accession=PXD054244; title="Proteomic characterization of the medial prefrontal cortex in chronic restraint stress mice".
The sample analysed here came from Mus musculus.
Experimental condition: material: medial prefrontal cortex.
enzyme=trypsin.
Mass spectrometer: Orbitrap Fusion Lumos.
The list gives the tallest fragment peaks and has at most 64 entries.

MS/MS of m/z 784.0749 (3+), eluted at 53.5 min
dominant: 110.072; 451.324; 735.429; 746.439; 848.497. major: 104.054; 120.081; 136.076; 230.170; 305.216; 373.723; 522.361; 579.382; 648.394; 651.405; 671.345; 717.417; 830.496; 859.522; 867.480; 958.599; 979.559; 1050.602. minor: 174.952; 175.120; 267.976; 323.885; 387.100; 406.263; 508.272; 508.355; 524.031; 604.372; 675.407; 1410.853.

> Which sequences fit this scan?
[TMTpro]-TLESIMAC[Carbamidomethyl]C[Carbamidomethyl]LSEEAK[TMTpro]
Match confidence: 0.99
Competing matches: none found

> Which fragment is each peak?
104.054 Imm-M
305.216 cleaved tag
406.263 b1
451.324 y1
522.361 y2
648.394 b3
651.405 y3
717.417 b4-H2O
735.429 b4
830.496 b5-H2O
867.480 y5
979.559 b6
1050.602 b7
Probably mixed in: [TMTpro]-GLEAALVYVENAHVAGK[TMTpro]/3 at m/z 783.79, with y3 579.382, b3 604.372, b4 675.407, b5 746.439, b7 958.599